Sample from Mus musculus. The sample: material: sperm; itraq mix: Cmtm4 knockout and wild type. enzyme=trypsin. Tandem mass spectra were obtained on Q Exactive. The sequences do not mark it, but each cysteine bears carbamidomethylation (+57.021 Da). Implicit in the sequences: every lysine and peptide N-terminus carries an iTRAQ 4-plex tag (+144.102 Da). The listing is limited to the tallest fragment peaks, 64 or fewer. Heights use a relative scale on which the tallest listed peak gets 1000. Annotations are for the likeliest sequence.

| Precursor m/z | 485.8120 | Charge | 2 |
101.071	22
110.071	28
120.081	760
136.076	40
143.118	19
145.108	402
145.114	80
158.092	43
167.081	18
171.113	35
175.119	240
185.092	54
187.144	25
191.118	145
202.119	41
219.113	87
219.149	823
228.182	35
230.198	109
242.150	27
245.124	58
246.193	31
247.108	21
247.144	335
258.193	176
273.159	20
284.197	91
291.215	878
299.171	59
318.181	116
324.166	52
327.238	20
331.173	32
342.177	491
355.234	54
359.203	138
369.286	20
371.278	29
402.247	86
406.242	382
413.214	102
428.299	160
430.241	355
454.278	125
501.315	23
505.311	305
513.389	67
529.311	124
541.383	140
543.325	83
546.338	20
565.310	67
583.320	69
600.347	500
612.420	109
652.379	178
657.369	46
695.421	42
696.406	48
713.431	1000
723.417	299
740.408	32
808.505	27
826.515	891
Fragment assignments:
mz,ion
175.12,y1
359.20,y3
430.24,y4
543.33,y5
600.35,y6
713.43,y7
258.19,b1
371.28,b2
428.30,b3
541.38,b4
612.42,b5
158.09,y1-17
245.12,y2-17
342.18,y3-17
413.21,y4-17
583.32,y6-17
695.42,y7-18
696.41,y7-17
230.20,a1
513.39,a4
242.15,int GLA
284.20,int LGL
355.23,int LGLA
145.11,whole tag
Best hit: ILGLAPSR
P(correct): 99%
Formula: C41[13C]3H79N12[15N]O11
Matched intensity: 41%
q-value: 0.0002
Protein match: Calcium load-activated calcium channel (Tmco1, Q921L3)
Protein's organism: Mus musculus
Order not shown by the fragments: P6-S7